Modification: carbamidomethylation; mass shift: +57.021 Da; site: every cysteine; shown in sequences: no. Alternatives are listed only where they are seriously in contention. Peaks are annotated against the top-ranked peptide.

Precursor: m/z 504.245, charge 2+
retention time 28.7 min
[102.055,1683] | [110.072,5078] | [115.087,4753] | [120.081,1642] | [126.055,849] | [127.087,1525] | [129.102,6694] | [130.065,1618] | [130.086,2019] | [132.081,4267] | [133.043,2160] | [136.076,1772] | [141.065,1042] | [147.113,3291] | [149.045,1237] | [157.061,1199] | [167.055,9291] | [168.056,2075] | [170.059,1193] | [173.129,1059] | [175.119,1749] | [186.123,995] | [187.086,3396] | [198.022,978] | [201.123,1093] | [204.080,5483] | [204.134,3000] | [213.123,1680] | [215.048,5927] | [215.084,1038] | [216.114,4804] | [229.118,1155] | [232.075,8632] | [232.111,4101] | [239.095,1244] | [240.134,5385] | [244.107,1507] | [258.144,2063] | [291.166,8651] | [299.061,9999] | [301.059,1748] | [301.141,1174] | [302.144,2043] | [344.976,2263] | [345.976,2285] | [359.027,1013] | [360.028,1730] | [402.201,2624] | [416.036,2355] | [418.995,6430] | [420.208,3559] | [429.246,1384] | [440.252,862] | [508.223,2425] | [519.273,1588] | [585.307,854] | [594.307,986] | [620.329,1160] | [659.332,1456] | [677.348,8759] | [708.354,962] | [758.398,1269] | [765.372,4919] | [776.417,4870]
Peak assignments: y1 +K at 147.11; y2 +G at 204.13; y3 +S at 291.17; y4 +E at 420.21; y5 +V at 519.27; y6 +T at 620.33; y7 +G at 677.35; y8 +V at 776.42; b2 +AC at 232.08; y1-H2O at 129.10; y1-NH3 at 130.09; y2-H2O at 186.12; y4-H2O at 402.20; y7-H2O at 659.33; y8-H2O at 758.40; a2 at 204.08; int VGT-H2O at 240.13; int VGT at 258.14; immonium E at 102.06; immonium C(cam) at 133.04
Candidate peptides:
- ACVGTVESGK: 0.99
Modifications: only the fixed ones; Elemental formula: C40H70N12O16S; Matched intensity: 40%; Backbone bonds with an ion: 8 of 9; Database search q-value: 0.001; Neutral mass: 1006.475 Da

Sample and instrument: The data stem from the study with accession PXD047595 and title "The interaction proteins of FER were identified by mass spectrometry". This sample is of Arabidopsis thaliana origin. Enzymatic digestion was performed using trypsin. How were the spectra acquired? On Q Exactive Plus, using HCD.